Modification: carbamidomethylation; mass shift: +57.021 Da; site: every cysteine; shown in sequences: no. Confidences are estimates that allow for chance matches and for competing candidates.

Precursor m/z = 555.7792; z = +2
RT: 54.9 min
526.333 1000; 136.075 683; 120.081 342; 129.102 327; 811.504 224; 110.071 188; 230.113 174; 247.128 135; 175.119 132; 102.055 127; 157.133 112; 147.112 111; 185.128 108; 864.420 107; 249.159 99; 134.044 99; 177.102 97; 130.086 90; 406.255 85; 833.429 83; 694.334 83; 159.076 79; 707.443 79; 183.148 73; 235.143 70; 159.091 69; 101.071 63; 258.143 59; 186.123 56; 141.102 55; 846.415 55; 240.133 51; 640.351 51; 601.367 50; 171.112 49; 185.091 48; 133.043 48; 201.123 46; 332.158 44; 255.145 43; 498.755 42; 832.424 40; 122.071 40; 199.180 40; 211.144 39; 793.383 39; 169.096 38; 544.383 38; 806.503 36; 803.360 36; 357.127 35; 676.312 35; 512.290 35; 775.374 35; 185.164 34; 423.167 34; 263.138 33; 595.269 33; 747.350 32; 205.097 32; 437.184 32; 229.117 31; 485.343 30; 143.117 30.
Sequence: EKLCYVALD
Match probability: 0.75
Neutral mass: 1109.544 Da
Identified fragments:
imm. Y	136.075
y2	247.128
a1	102.055
b7	864.420
y1	134.044
b5	694.334
b2	258.143
b7-18	846.415
b2-18	240.133
imm. C(cam)	133.043
b6	793.383
b5-18	676.312
b6-18	775.374
internal-CYV	423.167
internal-LCY	437.184
y2-18	229.117

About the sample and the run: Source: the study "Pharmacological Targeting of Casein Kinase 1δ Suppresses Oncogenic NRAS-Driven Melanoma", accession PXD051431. The sample material stems from Homo sapiens. The sample: material: cells; treatment: bait: FLAG-S-USP46; extract: tandem affinity purification (anti-FLAG then S-protein). Enzymatic digestion was performed using trypsin. Tandem mass spectra were obtained on Q Exactive by means of HCD fragmentation.